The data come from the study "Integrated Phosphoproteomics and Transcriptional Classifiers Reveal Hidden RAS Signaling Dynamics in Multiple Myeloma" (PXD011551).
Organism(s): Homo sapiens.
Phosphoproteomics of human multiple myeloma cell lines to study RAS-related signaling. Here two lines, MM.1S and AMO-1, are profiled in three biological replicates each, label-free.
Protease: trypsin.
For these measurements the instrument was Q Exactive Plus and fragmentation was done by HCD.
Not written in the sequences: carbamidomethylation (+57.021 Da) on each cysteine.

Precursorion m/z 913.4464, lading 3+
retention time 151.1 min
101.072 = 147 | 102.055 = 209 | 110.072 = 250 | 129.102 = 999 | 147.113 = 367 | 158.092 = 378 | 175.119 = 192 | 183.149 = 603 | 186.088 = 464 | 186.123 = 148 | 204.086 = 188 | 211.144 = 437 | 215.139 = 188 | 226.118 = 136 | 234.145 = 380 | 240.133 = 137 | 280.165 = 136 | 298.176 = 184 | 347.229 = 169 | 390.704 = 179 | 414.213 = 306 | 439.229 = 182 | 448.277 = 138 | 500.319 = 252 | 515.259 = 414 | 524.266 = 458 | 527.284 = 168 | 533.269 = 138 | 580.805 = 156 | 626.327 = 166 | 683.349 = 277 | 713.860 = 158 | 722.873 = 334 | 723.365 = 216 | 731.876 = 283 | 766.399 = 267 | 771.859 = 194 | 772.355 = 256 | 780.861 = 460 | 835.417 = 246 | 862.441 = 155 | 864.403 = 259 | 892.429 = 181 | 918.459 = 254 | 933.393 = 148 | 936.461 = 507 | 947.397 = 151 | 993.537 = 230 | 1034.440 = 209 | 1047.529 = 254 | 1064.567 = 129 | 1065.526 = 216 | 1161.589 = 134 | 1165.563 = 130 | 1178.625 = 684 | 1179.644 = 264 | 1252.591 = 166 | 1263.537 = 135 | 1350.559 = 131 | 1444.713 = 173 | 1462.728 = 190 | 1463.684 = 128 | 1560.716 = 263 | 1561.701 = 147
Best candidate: NAGKGPTGPPSTLPLSTQTS[+79.9663]SGSSTLSK (prob. 65%); alternatively NAGKGPTGPPSTLPLSTQTSSGS[+79.9663]STLSK (prob. 15%); alternatively NAGKGPTGPPSTLPLSTQTSS[+79.9663]GSSTLSK (prob. 10%); alternatively NAGKGPTGPPSTLPLSTQTSSGSS[+79.9663]TLSK (prob. 5%)
These differ only in where the modification sits.
Protein match: Arf-GAP with SH3 domain, ANK repeat and PH domain-containing protein 1 (ASAP1, Q9ULH1)
Location: 797-824
Labelled peaks (first sequence):
y1+ 147.113
y2+ 234.145
y3+ 347.229
y4+ 448.277
y8+ 766.399
y9+ 933.393
y10+ 1034.440
y12+ 1263.537
y15+ 1560.716
y15++ 780.861
b2+ 186.088
b7+ 626.327
b8+ 683.349
b9++ 390.704
b10++ 439.229
b12+ 1065.526
b12++ 533.269
b13+ 1178.625
y1-H2O+ 129.102
y9-H3PO4+ 835.417
y10-H3PO4+ 936.461
y12-H3PO4+ 1165.563
y13-H3PO4+ 1252.591
y15-H3PO4+ 1462.728
y15-H3PO4++ 731.876
y15-H2O++ 771.859
y15-NH3++ 772.355
b12-H2O+ 1047.529
b12-H2O++ 524.266
b13-NH3+ 1161.589
b13-H2O++ 580.805
a2+ 158.092
internal LP-CO 183.149
internal GK 186.123
internal LP 211.144
internal TL 215.139
internal PLS-H2O 280.165
internal PLS 298.176
internal PLSTQ 527.284
Q immonium 101.072